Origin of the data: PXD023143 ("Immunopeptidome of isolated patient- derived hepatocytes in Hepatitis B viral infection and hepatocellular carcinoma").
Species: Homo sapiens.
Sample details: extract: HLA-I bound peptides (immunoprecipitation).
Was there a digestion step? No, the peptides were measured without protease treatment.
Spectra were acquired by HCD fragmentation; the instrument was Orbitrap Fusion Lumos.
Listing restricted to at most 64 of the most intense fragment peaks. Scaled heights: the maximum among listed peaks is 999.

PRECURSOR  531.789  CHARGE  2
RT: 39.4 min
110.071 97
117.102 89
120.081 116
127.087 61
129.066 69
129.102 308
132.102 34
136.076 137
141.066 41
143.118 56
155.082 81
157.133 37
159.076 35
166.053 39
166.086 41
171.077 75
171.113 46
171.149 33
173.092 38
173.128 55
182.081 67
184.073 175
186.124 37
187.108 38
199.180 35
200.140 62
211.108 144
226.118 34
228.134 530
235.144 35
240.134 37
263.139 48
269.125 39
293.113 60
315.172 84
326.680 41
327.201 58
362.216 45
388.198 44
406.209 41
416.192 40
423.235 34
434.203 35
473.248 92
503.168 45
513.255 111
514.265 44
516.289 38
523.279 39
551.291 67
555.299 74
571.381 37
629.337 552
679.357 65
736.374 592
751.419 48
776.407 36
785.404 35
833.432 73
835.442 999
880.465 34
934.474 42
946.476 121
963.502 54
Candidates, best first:
#1 VQVGQQRTF [secure]
Chemical formula: C46H75N15O14; Bonds covered: 7 of 8; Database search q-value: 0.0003; Species: Homo sapiens; Observed mass: 1061.563 Da; Residues the ladder does not order: R7-T8
Ions assigned: y1 at 166.086, y3 at 423.235, y4 at 551.291, y5 at 679.357, y6 at 736.374, y7 at 835.442, y8 at 963.502, b2 at 228.134, b3 at 327.201, y3-NH3 at 406.209, y8-NH3 at 946.476, y8-H2O++ at 473.248, b2-NH3 at 211.108, b8-NH3 at 880.465, a2 at 200.140, p-NH3++ at 523.279, immonium F at 120.081